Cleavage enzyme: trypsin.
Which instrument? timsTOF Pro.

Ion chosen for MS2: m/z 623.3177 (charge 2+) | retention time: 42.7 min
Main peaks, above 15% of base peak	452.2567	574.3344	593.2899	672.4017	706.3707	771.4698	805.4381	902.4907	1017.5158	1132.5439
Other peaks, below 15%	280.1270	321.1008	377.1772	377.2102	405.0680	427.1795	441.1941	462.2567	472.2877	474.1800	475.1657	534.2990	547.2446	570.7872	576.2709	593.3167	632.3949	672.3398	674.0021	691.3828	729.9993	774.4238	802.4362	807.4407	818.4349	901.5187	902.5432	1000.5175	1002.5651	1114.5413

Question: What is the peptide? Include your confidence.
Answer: LDDPVISETTR - 99%

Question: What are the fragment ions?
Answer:
* 706.3707 = y6
* 593.2899 = y5
* 902.4907 = y8
* 805.4381 = y7
* 1132.5439 = y10
* 1017.5158 = y9
* 1114.5413 = y10-18
* 427.1795 = internal-DDPV
* 377.2102 = y3
* 441.1941 = b4

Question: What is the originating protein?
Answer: Fetuin-B-like (LOC113039726, A0A6P6J0J8, Carassius auratus), residues 150 to 160 (shared; other genes: 3).

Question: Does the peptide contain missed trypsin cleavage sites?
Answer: Zero missed sites.

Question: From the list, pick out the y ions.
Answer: y3, y5, y6, y7, y8, y9 and y10.

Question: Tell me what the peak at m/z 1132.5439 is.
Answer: The ion at m/z 1132.5439 is y10, corresponding to the last 10 residues (DDPVISETTR), charge 1+.